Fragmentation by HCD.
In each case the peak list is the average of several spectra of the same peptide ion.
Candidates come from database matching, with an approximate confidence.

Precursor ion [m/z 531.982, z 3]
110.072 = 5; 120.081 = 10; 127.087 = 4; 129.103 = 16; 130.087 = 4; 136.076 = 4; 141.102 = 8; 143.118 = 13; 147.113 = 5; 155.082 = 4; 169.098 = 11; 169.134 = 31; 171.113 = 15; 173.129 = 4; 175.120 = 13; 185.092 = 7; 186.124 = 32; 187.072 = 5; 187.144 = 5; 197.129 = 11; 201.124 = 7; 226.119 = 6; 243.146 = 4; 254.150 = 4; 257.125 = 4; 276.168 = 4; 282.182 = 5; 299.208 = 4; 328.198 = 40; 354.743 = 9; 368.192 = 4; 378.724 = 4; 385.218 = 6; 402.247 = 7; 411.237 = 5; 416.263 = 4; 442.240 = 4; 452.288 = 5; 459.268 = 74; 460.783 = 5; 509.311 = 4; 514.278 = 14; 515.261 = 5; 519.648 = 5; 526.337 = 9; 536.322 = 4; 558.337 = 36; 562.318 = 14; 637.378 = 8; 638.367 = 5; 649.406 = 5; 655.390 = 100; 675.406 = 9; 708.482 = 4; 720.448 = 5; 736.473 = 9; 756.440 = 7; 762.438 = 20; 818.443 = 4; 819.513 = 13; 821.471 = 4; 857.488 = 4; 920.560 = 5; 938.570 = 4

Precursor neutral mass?
Result 1592.924 Da; calc: (m/z − 1.00728) × 3.

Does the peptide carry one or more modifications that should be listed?
Yes: carboxymethylation on K4.

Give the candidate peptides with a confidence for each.
VAIK(cm)GPLTTPVGGGIR 0.99

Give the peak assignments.
127.087 internal GP-CO, 143.118 a2+, 155.082 internal GP, 169.134 internal PV-CO, 171.113 b2+, 175.120 y1+, 197.129 internal PV, 254.150 internal PVG, 328.198 y7++, 368.192 internal PVGGG, 378.724 y8++, 385.218 y4-NH3+, 402.247 y4+, 442.240 y5-NH3+, 452.288 b4-H2O+, 459.268 y5+, 509.311 b5-H2O+, 558.337 y6+, 638.367 y7-NH3+, 655.390 y7+, 756.440 y8+, 821.471 b8-NH3+, 857.488 y9+

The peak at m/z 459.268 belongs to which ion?
The ion at m/z 459.268 is y5+, corresponding to the last 5 residues (GGGIR), charge 1+.